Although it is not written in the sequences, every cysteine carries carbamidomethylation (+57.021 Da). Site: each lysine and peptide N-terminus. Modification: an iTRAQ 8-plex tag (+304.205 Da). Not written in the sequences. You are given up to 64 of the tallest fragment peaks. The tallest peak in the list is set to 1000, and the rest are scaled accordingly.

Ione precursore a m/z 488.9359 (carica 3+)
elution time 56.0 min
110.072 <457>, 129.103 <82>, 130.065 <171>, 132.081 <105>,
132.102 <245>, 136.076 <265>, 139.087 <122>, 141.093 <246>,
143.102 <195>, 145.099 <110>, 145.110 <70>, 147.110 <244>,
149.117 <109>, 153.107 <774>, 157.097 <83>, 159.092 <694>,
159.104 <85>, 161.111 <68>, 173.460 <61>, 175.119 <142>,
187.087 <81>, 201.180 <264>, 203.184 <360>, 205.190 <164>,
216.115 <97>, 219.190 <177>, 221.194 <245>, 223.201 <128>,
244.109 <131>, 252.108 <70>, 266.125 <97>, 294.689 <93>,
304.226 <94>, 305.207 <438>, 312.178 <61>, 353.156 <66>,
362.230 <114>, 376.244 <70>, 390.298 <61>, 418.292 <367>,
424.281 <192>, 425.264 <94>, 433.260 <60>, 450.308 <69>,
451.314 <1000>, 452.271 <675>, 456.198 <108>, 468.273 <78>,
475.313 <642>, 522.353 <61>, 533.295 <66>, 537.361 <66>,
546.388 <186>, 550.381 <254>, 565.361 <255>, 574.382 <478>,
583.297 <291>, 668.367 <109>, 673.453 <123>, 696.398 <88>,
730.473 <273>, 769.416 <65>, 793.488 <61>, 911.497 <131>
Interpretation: YDLTGWLHR
Est. probability: 0.99
PTMs: only the fixed ones
Theoretical neutral mass: 1463.7828 Da
Mass error: +2.1 ppm
Matched intensity: 18%
Precursor neutral mass: 1463.786 Da
Order not shown by the fragments: G5-W6
Peak identities: W immonium = 159.092; H immonium = 110.072; b2 = 583.297; Y immonium = 136.076; y1 = 175.119; y5 = 668.367; y3 = 425.264; b3 = 696.398; b1 = 468.273; y6 = 769.416; y2 = 312.178

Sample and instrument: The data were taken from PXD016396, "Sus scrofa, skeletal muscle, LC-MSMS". The sample is from Sus scrofa domesticus. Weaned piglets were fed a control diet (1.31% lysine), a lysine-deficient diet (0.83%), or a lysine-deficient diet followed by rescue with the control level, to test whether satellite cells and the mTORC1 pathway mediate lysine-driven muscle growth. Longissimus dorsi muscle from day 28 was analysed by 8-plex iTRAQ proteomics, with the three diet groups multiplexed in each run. Sample details: run type: fraction series; strain: Duroc x Landrace x Large White crossbred; material: longissimus dorsi skeletal muscle; multiplexed diets: control (1.31% lysine), lysine deficiency (0.83% lysine), lysine rescue, pooled reference; fraction: 10. The protease used was trypsin. Fragmentation was carried out by HCD, with Orbitrap Fusion as the instrument.